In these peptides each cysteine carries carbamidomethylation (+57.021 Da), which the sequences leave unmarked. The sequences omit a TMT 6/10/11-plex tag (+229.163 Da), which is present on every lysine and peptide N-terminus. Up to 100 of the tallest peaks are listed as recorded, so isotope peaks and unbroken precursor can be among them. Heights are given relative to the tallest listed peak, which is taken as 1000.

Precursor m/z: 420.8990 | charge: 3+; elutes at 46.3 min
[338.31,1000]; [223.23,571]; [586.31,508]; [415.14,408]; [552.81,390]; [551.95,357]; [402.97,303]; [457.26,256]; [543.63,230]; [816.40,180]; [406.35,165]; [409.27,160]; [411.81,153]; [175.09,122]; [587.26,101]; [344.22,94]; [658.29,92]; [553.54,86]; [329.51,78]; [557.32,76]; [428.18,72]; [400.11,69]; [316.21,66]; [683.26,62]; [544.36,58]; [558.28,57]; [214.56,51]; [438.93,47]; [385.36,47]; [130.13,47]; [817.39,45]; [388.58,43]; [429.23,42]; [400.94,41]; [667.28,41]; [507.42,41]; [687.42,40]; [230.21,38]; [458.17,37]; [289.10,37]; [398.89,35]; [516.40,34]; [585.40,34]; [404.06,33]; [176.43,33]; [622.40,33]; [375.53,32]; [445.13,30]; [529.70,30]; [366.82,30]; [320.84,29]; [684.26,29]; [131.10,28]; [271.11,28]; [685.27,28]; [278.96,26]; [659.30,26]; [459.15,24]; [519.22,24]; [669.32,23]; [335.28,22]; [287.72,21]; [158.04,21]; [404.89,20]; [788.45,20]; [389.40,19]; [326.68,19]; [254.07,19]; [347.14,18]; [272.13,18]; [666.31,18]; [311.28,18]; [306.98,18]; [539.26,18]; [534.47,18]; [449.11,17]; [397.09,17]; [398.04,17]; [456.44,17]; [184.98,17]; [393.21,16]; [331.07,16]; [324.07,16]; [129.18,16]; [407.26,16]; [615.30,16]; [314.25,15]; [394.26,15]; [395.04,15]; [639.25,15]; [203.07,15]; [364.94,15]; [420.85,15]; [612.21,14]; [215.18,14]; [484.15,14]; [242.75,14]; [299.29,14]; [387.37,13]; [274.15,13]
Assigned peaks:
| m/z | ion |
|---|---|
| 158.04 | y1-NH3 |
| 175.09 | y1 |
| 223.23 | y3²⁺ |
| 287.72 | y4²⁺ |
| 316.21 | a1 |
| 338.31 | y5²⁺ |
| 344.22 | b1 |
| 402.97 | y6²⁺ |
| 415.14 | p-H2O³⁺ |
| 428.18 | y3-NH3 |
| 457.26 | b2 |
| 458.17 | b2 13C |
| 543.63 | b7²⁺ |
| 586.31 | b3 |
| 587.26 | b3 13C |
| 658.29 | y5-NH3 |
| 659.30 | y5-NH3 13C |
| 669.32 | b4-H2O |
| 687.42 | b4 |
| 816.40 | b5 |
| 817.39 | b5 13C |
Sequence: NLETENRR
Chance of being right: 0.99
PTMs: only the fixed ones | Elemental formula: C48[13C]4H90N17[15N]O18 | Theoretical neutral mass: 1259.6785 Da | Matched intensity: 56% | Bond coverage: 6 of 7 | Species: Rattus norvegicus | Order not shown by the fragments: N6-R7

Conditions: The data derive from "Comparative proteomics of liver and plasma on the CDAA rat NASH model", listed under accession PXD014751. Sample organism: Rattus norvegicus. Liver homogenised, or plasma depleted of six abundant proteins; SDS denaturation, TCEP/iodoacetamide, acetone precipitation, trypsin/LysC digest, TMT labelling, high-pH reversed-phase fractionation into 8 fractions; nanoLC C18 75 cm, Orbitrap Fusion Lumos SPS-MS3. Proteins were subjected to digestion with trypsin. Instrument used: Orbitrap Fusion Lumos. Fragmentation used: CID. Low-resolution MS/MS; allow 0.5 m/z on fragment masses.